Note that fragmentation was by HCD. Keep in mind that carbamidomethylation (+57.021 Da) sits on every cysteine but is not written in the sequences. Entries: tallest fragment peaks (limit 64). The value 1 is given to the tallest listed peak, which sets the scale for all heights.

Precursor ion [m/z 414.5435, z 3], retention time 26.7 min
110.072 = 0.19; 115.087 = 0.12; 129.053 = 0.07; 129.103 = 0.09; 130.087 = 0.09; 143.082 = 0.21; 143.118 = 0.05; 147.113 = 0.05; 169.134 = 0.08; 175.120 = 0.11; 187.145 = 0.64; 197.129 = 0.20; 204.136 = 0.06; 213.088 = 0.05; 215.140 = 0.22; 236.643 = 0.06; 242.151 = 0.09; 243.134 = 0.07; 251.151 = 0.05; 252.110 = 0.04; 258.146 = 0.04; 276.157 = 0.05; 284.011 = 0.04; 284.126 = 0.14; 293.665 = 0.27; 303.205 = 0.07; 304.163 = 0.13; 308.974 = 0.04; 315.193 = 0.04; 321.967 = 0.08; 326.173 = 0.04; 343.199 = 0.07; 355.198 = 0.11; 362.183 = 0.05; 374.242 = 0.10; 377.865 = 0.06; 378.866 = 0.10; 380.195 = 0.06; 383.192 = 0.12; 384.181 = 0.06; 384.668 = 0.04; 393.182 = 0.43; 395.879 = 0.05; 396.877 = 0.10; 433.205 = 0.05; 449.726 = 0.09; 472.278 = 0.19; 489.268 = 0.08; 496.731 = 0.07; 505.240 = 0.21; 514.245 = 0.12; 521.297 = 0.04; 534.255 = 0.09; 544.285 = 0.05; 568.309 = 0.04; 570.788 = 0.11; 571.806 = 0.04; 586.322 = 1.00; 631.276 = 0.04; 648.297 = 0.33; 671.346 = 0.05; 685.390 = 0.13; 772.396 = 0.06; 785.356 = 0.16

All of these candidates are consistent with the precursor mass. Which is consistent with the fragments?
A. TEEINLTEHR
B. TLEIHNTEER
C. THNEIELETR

Final answer: B, TLEIHNTEER.

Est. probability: 0.99
Identified fragments:
immonium H: 110.07
y1: 175.12
a2: 187.15
b2-H2O: 197.13
b2: 215.14
internal-LE: 243.13
internal-IH: 251.15
internal-HN: 252.11
y2: 304.16
b3-H2O: 326.17
internal-EIH-H2O: 362.18
internal-EIH: 380.20
y6-H2O^2: 384.18
y6-NH3^2: 384.67
y6^2: 393.18
y3: 433.21
y7^2: 449.73
y8-H2O^2: 505.24
y8^2: 514.25
y4: 534.26
y9^2: 570.79
y5-NH3: 631.28
y5: 648.30
y6: 785.36